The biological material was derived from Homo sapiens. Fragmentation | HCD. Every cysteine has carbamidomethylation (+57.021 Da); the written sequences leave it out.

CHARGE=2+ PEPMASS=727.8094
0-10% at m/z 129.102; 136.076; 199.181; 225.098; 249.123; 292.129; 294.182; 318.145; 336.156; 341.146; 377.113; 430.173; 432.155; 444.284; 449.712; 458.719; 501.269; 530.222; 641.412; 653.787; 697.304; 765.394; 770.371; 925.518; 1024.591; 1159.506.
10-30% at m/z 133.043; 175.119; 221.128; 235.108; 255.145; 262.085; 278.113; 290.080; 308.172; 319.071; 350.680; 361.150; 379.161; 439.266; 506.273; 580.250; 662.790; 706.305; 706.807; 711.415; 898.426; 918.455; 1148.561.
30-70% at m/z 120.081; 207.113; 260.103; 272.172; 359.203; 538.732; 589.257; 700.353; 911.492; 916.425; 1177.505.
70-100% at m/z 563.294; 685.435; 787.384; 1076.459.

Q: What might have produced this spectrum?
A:
- [Carbamyl]-SFTCESHGFSPR	very strong

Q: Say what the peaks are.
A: F immonium (120.08); C(cam) immonium (133.04); y1 (175.12); int FS-28 (207.11); int FT-28 (221.13); int SH (225.10); int FS (235.11); int FT (249.12); y2-17 (255.15); b2-18 (260.10); int TC (262.09); y2 (272.17); b2 (278.11); int CE (290.08); int GFS (292.13); y6^2+ (350.68); y3 (359.20); b3-18 (361.15); int CES (377.11); b3 (379.16); y8-18^2+ (449.71); y8^2+ (458.72); y4 (506.27); y9-17^2+ (530.22); y9^2+ (538.73); y5 (563.29); y10-18^2+ (580.25); y10^2+ (589.26); y11-18^2+ (653.79); y11^2+ (662.79); y6 (700.35); y7 (787.38); y8 (916.43); y9 (1076.46); y10 (1177.51)

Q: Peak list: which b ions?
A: b2 and b3.